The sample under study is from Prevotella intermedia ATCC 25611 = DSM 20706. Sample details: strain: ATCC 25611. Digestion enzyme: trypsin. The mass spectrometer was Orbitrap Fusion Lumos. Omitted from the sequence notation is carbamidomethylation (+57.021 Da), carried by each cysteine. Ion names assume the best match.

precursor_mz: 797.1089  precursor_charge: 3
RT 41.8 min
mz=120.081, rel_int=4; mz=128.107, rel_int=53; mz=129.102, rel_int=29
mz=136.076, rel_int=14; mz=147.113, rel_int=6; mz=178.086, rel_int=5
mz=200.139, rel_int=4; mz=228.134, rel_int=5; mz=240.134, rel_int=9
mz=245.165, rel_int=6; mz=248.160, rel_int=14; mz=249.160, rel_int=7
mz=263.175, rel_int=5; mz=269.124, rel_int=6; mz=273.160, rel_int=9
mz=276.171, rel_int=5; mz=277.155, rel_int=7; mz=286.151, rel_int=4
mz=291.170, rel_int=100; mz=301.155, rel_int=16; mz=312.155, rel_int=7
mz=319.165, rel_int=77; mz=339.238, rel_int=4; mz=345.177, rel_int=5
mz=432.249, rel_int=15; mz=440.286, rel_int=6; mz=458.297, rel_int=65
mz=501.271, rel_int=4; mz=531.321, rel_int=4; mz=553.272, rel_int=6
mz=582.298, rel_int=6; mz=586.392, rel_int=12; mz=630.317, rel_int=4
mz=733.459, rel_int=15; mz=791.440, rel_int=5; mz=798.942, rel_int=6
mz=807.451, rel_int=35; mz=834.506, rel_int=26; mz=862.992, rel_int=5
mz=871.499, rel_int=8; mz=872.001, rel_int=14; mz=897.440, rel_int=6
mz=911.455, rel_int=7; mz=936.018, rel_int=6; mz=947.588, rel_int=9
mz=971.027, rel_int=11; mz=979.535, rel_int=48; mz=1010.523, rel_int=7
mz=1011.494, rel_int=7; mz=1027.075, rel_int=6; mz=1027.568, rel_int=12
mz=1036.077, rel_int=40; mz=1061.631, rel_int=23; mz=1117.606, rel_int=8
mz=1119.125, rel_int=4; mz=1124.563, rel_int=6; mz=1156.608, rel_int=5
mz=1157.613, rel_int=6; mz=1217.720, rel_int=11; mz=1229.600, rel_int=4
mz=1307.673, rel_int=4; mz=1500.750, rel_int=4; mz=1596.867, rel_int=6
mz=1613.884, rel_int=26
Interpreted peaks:
147.113	y1
248.160	y2
458.297	y4
586.392	y5
733.459	y6
834.506	y7
947.588	y8
1061.631	y9
531.321	y9++
1217.720	y11
1613.884	y15
807.451	y15++
871.499	y16++
936.018	y17++
979.535	y18++
1036.077	y19++
1117.606	y20++
319.165	b2
432.249	b3
1229.600	b11
129.102	y1-H2O
440.286	y4-H2O
1596.867	y15-NH3
798.942	y15-NH3++
862.992	y16-NH3++
971.027	y18-NH3++
1027.075	y19-H2O++
1027.568	y19-NH3++
301.155	b2-H2O
501.271	b4-H2O
630.317	b5-H2O
128.107	a1
291.170	a2
791.440	prec-NH3+++
200.139	int(NL-CO)
228.134	int(NL)
249.160	int(YI-CO)
269.124	int(PGN)
276.171	int(FK)
277.155	int(YI)
339.238	int(KPI)
345.177	int(SEK)
553.272	int(PGNQGV)
120.081	immonium F
136.076	immonium Y
872.001	y16++ isotope
Call: [+42.0106]-IYISEKPGNQGVNLTFKPITK (prob. 85%)
Calculated mass: 2388.3053 Da
Precursor error: -0.2 ppm
Matched intensity: 88%
Cleavages seen: 16 of 20
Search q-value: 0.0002
Precursor neutral mass: 2388.305 Da
Stretches of unproven order: P7-Q10, P18-I19